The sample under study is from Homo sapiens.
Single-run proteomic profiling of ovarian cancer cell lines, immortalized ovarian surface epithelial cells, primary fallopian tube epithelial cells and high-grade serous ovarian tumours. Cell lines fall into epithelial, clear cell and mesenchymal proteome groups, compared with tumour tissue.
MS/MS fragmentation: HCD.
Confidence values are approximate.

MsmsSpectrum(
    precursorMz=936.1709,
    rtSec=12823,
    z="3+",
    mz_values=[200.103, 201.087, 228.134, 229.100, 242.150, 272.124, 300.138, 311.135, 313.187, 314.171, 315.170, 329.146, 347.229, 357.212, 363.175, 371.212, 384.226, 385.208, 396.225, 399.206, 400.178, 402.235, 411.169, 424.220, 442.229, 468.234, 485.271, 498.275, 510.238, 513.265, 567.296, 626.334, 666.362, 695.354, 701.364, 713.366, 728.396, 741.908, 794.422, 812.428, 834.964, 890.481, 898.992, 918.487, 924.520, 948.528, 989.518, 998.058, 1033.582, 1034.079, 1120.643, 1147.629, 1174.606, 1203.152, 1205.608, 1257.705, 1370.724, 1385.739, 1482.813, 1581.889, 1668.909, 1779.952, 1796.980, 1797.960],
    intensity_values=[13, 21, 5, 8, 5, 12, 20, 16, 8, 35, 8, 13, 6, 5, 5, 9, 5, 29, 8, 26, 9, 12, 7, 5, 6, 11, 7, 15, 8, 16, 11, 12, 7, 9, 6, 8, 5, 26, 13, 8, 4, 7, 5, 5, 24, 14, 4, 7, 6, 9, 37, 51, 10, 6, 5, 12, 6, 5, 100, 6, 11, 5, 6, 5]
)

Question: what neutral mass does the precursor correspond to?
A neutral mass of 2805.491 Da follows from (m/z − 1.00728) × 3.

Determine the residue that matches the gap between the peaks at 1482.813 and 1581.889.
The observed gap, 99.076, agrees with the residue mass of valine (V), 99.068.

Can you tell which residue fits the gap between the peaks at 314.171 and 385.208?
gap=71.037; residue=alanine (A); residue mass=71.037

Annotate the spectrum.
y3 +SIK 347.23; y6 +YAF 728.40; y8 +PV 924.52; y10 +PV 1120.64; y11 +H 1257.71; y13 +GA 1385.74; y14 +P 1482.81; y14 2+ 741.91; y15 +V 1581.89; y16 +S 1668.91; y16 2+ 834.96; y17 +Q 1796.98; y17 2+ 898.99; y18 2+ +V 948.53; y19 2+ +V 998.06; y20 2+ +A 1033.58; y22 2+ +PM 1147.63; b3 +LAE 314.17; b4 +A 385.21; b5 +Q 513.27; y17-NH3 1779.95; y17-NH3 2+ 890.48; y23-NH3 2+ 1203.15; a4 357.21; a5 485.27; int. AQ 200.10; int. AE 201.09; int. VQ 228.13; int. PM 229.10; int. AEA 272.12; int. PMA 300.14; int. EAQ-H2O 311.14; int. EAQ 329.15; int. PGAH 363.18; int. PMAV 399.21; int. PMAVV 498.28; int. PMAVVQ 626.33; y20 2+ iso1 1034.08

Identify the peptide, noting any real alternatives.
LAEAQPMAVVQSVPGAHPVPVYAFSIK
Assignment confidence: very high, 99%
Other candidates: none

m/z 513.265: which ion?
You are looking at b5 at m/z 513.265, which corresponds to the first 5 residues (LAEAQ), charge 1+.

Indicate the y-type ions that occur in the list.
y3, y6, y8, y10, y11, y13, y14, y15, y16, y17, y18, y19, y20 and y22.

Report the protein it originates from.
Protein PML (PML, P29590), residues 434 to 460.